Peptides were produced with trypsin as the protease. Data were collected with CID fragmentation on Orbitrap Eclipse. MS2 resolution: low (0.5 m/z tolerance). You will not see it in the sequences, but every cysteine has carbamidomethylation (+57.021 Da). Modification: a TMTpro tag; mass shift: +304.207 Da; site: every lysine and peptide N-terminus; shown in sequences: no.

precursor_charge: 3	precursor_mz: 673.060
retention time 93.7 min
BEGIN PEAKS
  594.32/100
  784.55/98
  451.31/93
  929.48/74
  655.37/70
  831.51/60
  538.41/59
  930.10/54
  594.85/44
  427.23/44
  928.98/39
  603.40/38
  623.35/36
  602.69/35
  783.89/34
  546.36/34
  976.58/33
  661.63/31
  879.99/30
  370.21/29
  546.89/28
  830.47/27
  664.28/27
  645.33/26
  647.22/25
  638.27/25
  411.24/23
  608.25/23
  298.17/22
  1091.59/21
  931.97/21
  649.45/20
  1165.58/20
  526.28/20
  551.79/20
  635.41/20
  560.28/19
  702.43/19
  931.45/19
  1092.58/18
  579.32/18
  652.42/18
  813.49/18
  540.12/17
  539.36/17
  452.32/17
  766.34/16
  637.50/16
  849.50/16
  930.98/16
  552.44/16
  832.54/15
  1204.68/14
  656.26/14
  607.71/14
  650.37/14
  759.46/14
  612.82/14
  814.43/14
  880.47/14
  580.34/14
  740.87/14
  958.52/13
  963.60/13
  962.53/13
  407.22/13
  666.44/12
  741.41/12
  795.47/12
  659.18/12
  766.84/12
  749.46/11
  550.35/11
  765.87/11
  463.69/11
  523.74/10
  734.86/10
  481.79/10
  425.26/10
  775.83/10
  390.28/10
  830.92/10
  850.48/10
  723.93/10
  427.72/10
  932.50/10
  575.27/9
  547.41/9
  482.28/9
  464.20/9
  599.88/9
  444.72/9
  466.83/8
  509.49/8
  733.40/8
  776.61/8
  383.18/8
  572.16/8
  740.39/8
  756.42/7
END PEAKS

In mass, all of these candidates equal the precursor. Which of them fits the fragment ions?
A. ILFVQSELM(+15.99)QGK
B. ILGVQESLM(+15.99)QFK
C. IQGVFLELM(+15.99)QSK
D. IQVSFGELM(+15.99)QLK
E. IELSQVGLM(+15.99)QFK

C, which is IQGVFLELM(+15.99)QSK. Matched b and y ion counts: 2 for A, 1 for B, 13 for C, 4 for D and 4 for E.

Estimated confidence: 0.99
Identified fragments: 390.28 a1 | 451.31 y1 | 452.32 y1 13C | 481.79 b6(2+) | 538.41 y2 | 539.36 y2 13C | 546.36 b2 or b7(2+) | 602.69 b8(2+) | 603.40 b3 | 666.44 y3 | 702.43 b4 | 740.39 b10(2+) | 783.89 b11(2+) | 795.47 y4-H2O | 813.49 y4 | 831.51 b5-H2O | 832.54 b5-H2O 13C | 849.50 b5 | 850.48 b5 13C | 962.53 b6 | 1091.59 b7 | 1092.58 b7 13C | 1204.68 b8